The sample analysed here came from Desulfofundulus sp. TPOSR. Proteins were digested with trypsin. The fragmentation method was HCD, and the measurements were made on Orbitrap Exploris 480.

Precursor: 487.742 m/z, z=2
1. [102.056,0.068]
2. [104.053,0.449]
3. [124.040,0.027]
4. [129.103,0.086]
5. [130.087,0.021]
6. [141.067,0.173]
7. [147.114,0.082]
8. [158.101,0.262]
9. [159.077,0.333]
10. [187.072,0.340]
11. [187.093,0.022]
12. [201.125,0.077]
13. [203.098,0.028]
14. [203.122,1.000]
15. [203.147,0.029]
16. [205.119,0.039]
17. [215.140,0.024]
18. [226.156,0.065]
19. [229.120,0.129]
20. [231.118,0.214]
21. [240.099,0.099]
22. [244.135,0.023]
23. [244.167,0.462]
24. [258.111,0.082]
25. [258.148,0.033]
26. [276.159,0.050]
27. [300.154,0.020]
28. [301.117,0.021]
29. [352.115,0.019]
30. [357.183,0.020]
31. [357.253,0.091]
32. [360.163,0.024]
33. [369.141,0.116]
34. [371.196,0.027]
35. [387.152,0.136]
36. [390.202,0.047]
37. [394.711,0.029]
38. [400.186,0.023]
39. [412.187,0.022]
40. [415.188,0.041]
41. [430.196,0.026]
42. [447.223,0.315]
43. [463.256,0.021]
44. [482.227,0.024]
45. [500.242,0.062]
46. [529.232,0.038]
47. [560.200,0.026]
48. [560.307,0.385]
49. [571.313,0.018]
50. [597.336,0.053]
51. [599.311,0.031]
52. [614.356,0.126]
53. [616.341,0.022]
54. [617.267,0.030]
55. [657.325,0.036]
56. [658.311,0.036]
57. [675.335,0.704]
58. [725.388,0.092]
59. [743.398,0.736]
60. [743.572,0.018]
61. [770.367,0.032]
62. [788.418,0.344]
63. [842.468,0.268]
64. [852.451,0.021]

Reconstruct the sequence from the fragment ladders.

The precursor ion at m/z 487.742 carries charge 2+, so its neutral mass is 973.469 Da.

For the y series, read from the C-terminus and start from water plus a proton (19.018):
y1 147.114: +128.096 = K
y2 276.159: +129.045 = E
y3 390.202: +114.043 = N
y4 447.223: +57.021 = G
y5 560.307: +113.084 = L/I
y6 675.335: +115.028 = D
y7 788.418: +113.083 = L/I
From the end of the y ladder to the whole peptide (MH+): 186.06 = possibly A + D, or E + G

We read the b series from the N-terminus, starting from a proton (1.007):
b(n) 187.072: +186.065 = possibly W, or A + D, or E + G
b(n) 300.154: +113.082 = L/I
b(n) 415.188: +115.034 = D

These steps get as far as (186.065 Da)LDLGNEK, leaving the gaps open. Leu and Ile weigh the same, so both are written L.

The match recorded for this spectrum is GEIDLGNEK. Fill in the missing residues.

The gap of 186.065 is GE, calculated 186.064.
Calculated mass 973.472 Da; observed 973.469 Da.

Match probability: 90%
Identified fragments: 147.11 y1, 276.16 y2, 390.20 y3, 447.22 y4, 560.31 y5, 675.34 y6, 788.42 y7, 394.71 y7²⁺, 187.07 b2, 300.15 b3, 415.19 b4, 129.10 y1-H2O, 130.09 y1-NH3, 258.15 y2-H2O, 430.20 y4-NH3, 657.33 y6-H2O, 658.31 y6-NH3, 159.08 a2, 301.12 internal-GNE, 400.19 internal-DLGN, 102.06 imm E